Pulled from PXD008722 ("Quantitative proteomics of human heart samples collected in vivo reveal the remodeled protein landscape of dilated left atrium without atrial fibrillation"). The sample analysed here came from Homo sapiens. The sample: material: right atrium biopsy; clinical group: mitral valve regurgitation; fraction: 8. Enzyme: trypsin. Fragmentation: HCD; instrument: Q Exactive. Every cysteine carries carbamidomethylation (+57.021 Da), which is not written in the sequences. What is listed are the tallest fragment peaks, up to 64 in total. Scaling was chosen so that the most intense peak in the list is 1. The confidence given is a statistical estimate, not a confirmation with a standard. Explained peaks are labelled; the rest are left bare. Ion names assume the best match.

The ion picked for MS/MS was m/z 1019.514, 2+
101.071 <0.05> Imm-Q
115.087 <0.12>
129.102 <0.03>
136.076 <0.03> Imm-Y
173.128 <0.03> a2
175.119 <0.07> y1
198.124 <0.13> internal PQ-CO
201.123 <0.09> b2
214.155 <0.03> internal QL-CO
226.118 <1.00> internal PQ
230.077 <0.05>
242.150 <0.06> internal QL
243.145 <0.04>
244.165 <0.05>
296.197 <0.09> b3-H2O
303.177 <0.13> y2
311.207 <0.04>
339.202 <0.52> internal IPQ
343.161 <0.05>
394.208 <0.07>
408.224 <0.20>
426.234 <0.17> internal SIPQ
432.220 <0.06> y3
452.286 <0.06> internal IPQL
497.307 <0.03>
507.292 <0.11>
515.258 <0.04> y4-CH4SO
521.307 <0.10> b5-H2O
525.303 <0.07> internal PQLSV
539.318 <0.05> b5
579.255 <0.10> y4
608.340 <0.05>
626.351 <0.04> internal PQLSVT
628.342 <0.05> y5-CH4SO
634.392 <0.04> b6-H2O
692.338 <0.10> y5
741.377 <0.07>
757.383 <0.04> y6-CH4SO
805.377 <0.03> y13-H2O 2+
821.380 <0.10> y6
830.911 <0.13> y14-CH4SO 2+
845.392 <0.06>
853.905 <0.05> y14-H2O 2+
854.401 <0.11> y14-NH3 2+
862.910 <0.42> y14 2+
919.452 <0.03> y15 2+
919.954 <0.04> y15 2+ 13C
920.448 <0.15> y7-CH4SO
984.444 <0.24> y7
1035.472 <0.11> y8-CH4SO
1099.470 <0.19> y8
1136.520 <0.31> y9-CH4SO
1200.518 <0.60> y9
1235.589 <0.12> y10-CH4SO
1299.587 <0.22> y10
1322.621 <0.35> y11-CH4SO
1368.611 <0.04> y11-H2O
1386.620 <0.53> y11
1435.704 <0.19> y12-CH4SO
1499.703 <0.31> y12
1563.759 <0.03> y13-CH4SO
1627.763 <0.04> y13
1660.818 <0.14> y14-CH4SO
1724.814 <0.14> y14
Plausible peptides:
1. LSIPQLSVTDYEIM[+15.9949]EQR | high, 99%
Precursor neutral mass: 2037.013 Da